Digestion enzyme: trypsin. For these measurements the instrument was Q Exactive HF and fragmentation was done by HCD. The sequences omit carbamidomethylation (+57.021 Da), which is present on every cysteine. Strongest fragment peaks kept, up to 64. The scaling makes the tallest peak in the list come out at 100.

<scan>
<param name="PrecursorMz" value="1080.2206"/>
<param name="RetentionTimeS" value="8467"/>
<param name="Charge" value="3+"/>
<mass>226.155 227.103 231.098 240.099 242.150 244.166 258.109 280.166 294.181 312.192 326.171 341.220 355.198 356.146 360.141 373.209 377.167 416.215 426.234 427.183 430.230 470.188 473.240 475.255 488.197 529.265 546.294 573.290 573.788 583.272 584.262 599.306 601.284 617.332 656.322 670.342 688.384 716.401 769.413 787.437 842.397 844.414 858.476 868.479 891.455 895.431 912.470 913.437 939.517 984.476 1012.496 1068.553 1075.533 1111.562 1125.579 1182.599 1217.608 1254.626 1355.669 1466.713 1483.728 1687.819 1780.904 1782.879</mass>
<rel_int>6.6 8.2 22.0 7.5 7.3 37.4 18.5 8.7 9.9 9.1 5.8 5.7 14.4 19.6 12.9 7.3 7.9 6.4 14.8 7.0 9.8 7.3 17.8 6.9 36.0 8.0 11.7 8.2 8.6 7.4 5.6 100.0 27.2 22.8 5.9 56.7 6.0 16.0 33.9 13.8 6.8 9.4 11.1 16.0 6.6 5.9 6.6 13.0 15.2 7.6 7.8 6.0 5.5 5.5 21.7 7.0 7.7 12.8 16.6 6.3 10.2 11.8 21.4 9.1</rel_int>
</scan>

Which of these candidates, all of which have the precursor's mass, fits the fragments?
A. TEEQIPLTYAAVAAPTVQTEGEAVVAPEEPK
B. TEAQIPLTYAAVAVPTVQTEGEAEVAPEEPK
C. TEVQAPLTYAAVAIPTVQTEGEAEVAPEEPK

Choose A, TEEQIPLTYAAVAAPTVQTEGEAVVAPEEPK. Per candidate, the matched b and y ions number 20 for A, 7 for B and 8 for C.

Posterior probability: 0.99
Annotation:
  226.155 y(2)-H2O
  227.103 internal-PE
  231.098 b(2)
  240.099 internal-EQ-H2O
  242.150 internal-QI
  244.166 y(2)
  258.109 internal-EQ
  294.181 internal-PLT-H2O
  312.192 internal-PLT
  341.220 internal-AVVA
  355.198 y(3)-H2O
  356.146 internal-PEE
  360.141 b(3)
  373.209 y(3)
  426.234 y(8)-NH3++
  427.183 internal-APEE
  430.230 internal-TVQT
  470.188 b(4)-H2O
  475.255 internal-PLTY
  488.197 b(4)
  546.294 internal-PLTYA
  573.290 a(5)
  583.272 b(5)-H2O
  584.262 b(5)-NH3
  599.306 y(5)
  601.284 b(5)
  617.332 internal-PLTYAA
  656.322 internal-PTVQTE
  670.342 y(6)
  769.413 y(7)
  868.479 y(8)
  912.470 b(8)
  939.517 y(9)
  1068.553 y(10)
  1075.533 b(9)
  1125.579 y(11)
  1217.608 b(11)
  1254.626 y(12)
  1355.669 y(13)
  1466.713 y(14)-NH3
  1483.728 y(14)
  1780.904 y(17)